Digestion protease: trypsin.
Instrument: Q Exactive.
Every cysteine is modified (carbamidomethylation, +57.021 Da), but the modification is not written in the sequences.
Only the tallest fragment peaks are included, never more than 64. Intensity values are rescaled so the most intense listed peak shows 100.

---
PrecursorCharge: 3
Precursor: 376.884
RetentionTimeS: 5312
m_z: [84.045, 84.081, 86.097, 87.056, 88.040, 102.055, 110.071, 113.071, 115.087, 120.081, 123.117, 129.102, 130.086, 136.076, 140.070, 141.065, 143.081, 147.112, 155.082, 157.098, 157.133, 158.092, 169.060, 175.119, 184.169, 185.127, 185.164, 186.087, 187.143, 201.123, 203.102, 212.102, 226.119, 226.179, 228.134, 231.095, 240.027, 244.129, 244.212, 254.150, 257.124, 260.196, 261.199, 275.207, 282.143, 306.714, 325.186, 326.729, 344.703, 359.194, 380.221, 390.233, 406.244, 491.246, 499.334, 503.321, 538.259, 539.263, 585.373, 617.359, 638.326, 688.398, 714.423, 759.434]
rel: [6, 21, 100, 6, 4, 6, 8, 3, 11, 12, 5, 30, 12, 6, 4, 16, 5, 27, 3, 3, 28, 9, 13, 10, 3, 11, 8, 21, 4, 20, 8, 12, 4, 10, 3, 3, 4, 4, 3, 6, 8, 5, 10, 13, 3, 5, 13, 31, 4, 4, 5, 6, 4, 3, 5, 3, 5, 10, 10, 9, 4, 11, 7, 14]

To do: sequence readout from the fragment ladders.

Given a precursor m/z of 376.884 and a charge of 3+, the neutral mass equals 1127.630 Da.

y ladder from the C-terminus, baseline water + proton = 19.018:
y1 147.112: +128.094 = K
y2 275.207: +128.095 = K
y3 390.233: +115.026 = D
y4 503.321: +113.088 = L/I
y5 617.359: +114.038 = N
y6 688.398: +71.039 = A
y7 759.434: +71.036 = A
Interval from the last y ion to the full peptide (MH+): 369.20 = an open gap

b ladder, read from the N-terminal end, beginning with a proton (1.007):
b2 186.087: +185.080 = tentatively A + N, or G + Q, order unknown
b3 257.124: +71.037 = A

b 257.124 plus y 759.434 differs from the neutral mass plus two protons by 113.09 = L/I

Partial sequence: <185.080>ALAANLDKK. Each L may be isoleucine.

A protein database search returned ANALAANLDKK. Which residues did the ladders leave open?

185.080 Da is AN, whose residues add up to 185.080.
Whole peptide: calculated 1127.630 Da, measured 1127.630.

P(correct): 0.99
Ion assignments:
147.112 → y1
275.207 → y2
390.233 → y3
503.321 → y4
617.359 → y5
688.398 → y6
344.703 → y6++
759.434 → y7
380.221 → y7++
186.087 → b2
257.124 → b3
129.102 → y1-H2O
130.086 → y1-NH3
169.060 → b2-NH3
158.092 → a2
84.081 → imm. K-NH3
86.097 → imm. L/I
87.056 → imm. N
88.040 → imm. D